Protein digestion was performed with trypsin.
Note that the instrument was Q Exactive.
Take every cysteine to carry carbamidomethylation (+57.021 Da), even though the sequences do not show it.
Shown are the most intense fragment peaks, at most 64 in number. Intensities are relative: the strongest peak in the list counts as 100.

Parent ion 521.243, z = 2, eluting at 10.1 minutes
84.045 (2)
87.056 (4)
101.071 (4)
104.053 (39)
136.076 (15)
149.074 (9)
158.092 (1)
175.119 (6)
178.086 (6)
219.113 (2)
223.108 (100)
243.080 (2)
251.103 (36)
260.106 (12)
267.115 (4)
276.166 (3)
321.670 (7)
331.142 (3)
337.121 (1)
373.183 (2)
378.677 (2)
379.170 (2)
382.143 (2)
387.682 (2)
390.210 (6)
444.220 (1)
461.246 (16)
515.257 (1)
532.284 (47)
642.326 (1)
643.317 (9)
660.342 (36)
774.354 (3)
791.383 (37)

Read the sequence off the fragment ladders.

Precursor at m/z 521.243 and 2+, hence neutral mass 1040.471 Da.

y ladder (C-terminus first), start = water + proton (19.018):
y1 175.119: +156.101 = R
y2 276.166: +101.047 = T
y3 390.210: +114.044 = N
y4 461.246: +71.036 = A
y5 532.284: +71.038 = A
y6 660.342: +128.058 = Q
y7 791.383: +131.041 = M
Last y -> MH+ (whole peptide): 250.10 = perhaps S + Y (order unknown)

b series, N-terminal residue first, counted from a proton (1.007):
b2 251.103: +250.096 = perhaps S + Y (order unknown)
b3 382.143: +131.040 = M

What the steps support is (250.096 Da)MQAANTR; they leave the rest open.

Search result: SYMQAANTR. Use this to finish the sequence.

SY accounts for the 250.096 gap (calc. 250.095).
The whole peptide comes to 1040.471 Da, against 1040.471 measured.

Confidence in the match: 99%
Explained peaks: {"y(1)": 175.119, "y(2)": 276.166, "y(3)": 390.210, "y(4)": 461.246, "y(5)": 532.284, "y(6)": 660.342, "y(7)": 791.383, "b(2)": 251.103, "b(3)": 382.143, "y(1)-NH3": 158.092, "y(3)-NH3": 373.183, "y(4)-NH3": 444.220, "y(5)-NH3": 515.257, "y(6)-H2O": 642.326, "y(6)-NH3": 643.317, "y(6)-H2O++": 321.670, "y(7)-NH3": 774.354, "y(7)-NH3++": 387.682, "a(2)": 223.108, "int. MQ": 260.106, "int. MQA": 331.142, "imm Q-NH3": 84.045, "imm N": 87.056, "imm Q": 101.071, "imm M": 104.053, "imm Y": 136.076}